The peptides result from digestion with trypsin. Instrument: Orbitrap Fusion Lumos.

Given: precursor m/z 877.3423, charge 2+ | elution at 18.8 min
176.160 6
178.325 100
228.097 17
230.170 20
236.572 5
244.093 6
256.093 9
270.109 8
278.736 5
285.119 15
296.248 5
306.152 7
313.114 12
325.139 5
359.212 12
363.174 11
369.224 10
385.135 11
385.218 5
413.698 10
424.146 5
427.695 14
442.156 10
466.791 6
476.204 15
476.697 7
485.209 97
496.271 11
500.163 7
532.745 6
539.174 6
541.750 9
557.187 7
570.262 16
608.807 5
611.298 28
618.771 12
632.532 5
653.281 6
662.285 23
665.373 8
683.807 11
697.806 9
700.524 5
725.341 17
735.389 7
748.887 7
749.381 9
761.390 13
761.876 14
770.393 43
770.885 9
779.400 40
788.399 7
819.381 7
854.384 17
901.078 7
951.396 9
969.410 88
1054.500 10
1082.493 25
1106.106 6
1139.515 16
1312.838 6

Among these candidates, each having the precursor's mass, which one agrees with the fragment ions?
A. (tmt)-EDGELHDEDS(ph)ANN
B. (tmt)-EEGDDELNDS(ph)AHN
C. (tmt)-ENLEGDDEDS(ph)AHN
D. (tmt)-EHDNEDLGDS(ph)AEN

D

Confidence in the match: near certain, 99%
Annotation:
230.170: whole tag
244.093: y2-H2O
359.212: b1
476.204: b6-H2O²⁺
476.697: b6-NH3²⁺
485.209: b6²⁺
496.271: b2
532.745: b7-H2O²⁺
541.750: b7²⁺
570.262: b8²⁺
611.298: b3
618.771: b9-H2O²⁺
662.285: b10-H3PO4²⁺
697.806: b11-H3PO4²⁺
725.341: b4
854.384: b5
951.396: b6-H2O
969.410: b6
1054.500: a7
1082.493: b7
1139.515: b8